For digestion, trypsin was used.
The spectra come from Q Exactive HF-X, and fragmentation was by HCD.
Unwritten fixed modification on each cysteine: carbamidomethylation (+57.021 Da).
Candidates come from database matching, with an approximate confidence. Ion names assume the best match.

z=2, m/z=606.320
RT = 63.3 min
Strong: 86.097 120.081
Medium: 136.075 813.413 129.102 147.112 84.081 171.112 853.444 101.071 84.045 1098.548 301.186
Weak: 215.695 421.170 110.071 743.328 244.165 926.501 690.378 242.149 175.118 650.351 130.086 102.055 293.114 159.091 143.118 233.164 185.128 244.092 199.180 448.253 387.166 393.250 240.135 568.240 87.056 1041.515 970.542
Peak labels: 147.11 (y(1) +K); 244.17 (y(2) +P); 301.19 (y(3) +G); 448.25 (y(4) +F); 690.38 (y(6) +E(me)V); 853.44 (y(7) +Y); 1041.52 (y(9) +ST); 1098.55 (y(10) +G); 171.11 (b(2) +LG); 129.10 (y(1)-H2O); 130.09 (y(1)-NH3); 240.14 (b(3)-H2O); 143.12 (a(2)); 84.08 (immonium K-NH3); 86.10 (immonium L/I); 120.08 (immonium F); 136.08 (immonium Y)
Best match: LGSTYE(me)VFGPK (fairly high, 90%)
Modified residues: methylation on E6
Formula: C57H86N12O17
Calculated monoisotopic mass: 1210.6234 Da
Share of listed intensity explained: 66%
Cleavages seen: 8 of 10
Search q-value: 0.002